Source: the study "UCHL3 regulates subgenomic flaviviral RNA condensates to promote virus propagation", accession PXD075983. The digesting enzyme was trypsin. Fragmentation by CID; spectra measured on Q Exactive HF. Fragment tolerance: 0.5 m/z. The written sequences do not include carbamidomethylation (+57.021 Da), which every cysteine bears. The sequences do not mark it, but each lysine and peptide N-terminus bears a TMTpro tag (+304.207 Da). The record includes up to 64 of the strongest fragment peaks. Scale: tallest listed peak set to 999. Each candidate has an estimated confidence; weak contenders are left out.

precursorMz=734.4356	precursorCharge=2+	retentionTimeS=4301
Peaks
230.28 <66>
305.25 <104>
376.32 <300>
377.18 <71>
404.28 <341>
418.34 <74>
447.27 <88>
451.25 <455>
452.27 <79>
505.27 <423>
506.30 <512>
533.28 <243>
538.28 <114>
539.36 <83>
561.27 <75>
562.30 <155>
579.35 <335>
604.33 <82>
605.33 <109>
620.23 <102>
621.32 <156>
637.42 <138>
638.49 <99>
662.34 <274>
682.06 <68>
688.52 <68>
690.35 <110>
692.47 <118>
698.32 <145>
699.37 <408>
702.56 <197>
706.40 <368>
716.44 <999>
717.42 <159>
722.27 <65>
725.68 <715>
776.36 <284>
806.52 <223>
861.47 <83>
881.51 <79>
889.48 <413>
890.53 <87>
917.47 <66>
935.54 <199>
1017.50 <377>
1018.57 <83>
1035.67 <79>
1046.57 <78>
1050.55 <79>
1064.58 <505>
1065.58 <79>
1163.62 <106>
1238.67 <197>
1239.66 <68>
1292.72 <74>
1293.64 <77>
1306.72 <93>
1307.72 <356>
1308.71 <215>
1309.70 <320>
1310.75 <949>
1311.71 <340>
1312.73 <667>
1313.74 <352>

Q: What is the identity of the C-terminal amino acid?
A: It is lysine (K).

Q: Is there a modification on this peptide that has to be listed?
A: None.

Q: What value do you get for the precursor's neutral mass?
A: Take the m/z, subtract 1.00728, multiply what remains by 2, and you get 1466.857 Da.

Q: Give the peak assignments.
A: [(451.25, "y1"), (579.35, "y2"), (692.47, "y3"), (806.52, "y4"), (935.54, "y5"), (1064.58, "y6"), (404.28, "b1"), (533.28, "b2"), (662.34, "b3"), (776.36, "b4"), (889.48, "b5"), (1017.50, "b6"), (561.27, "y2-H2O"), (562.30, "y2-NH3"), (917.47, "y5-H2O"), (1046.57, "y6-H2O"), (376.32, "a1"), (505.27, "a2"), (861.47, "a5"), (725.68, "parent-H2O(2+)"), (452.27, "y1+i"), (890.53, "b5+i"), (1018.57, "b6+i"), (1065.58, "y6+i")]

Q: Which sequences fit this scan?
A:
#1 VEENIQK [confident, 99%]

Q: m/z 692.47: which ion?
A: The peak at m/z 692.47 is the ion y3, which here means the last 3 residues (IQK), charge 1+.